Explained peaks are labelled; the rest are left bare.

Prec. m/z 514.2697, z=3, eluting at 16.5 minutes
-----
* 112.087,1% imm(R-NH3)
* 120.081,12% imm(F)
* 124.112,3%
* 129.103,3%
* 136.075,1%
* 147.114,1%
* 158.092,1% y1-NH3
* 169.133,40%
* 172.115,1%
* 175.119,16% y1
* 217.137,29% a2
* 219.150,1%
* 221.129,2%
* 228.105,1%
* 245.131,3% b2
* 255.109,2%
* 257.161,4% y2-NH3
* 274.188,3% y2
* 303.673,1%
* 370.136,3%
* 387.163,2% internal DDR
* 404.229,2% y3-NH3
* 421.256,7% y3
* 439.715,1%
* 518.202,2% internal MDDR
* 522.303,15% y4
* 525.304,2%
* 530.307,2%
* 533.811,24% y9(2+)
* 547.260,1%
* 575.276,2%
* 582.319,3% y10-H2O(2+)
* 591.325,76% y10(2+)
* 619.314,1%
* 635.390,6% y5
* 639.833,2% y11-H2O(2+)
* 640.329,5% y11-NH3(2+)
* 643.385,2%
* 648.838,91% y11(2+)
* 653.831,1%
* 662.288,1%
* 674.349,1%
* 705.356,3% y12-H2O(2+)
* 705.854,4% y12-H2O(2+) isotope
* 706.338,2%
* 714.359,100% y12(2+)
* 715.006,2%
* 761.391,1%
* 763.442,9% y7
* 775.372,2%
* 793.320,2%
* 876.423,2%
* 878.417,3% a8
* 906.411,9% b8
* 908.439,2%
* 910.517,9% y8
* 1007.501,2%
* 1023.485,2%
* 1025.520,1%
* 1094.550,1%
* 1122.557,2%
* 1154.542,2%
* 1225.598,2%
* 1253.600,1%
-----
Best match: IMDDRFGALTFVR
Posterior probability: 0.99
Mods: none
Calculated monoisotopic mass: 1539.7868 Da
Mass error: +0.3 ppm
Bonds covered: 11 of 12
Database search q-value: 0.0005
Observed mass: 1539.787 Da
Order not fixed by the main ion series: G7-A8

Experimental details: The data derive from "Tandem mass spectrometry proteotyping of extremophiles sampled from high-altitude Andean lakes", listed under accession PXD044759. Recorded for this sample: organism: unclassified Chromatiaceae bacterium; strain: isolate SS13; material: cells. The digest was prepared with trypsin. Measured on Q Exactive HF.